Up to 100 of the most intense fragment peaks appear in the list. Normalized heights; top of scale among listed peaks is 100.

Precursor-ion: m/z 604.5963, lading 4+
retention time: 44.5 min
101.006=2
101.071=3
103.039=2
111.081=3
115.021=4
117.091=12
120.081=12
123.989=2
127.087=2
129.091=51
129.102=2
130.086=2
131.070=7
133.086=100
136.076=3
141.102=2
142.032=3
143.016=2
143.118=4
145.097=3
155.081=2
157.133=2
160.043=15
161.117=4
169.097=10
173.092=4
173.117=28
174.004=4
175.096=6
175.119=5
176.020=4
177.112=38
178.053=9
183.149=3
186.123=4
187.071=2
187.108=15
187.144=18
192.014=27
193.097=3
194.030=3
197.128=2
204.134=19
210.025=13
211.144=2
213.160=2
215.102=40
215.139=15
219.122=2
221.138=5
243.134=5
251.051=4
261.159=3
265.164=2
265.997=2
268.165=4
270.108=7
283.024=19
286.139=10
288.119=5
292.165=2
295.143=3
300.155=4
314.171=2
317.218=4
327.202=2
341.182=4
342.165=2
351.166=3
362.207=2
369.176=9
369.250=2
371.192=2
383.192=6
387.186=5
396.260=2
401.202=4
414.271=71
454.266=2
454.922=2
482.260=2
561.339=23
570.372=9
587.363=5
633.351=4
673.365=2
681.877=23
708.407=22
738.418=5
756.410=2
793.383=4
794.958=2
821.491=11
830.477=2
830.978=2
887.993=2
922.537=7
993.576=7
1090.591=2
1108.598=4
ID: TLIEALDAIIPPERPTDK[Carbamidomethyl]PLR
ID confidence: 0.35
Neutral mass: 2414.356 Da
Annotation: y1 = 175.119, a2 = 187.144, b2-H2O = 197.128, b2 = 215.139, y11 3+ = 454.922, y4 = 570.372, y10 2+ = 633.351, y11-NH3 2+ = 673.365, y11 2+ = 681.877, y12 2+ = 738.418, b7 = 756.410, y13 2+ = 794.958, y14 2+ = 830.477, y14 2+ 13C = 830.978, y15 2+ = 887.993

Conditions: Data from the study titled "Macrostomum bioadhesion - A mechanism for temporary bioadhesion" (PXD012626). The sample was prepared from Macrostomum lignano. Sample details: strain: DV1; material: adhesive footprints. Proteins were subjected to digestion with trypsin. Recorded with HCD fragmentation (instrument: Q Exactive).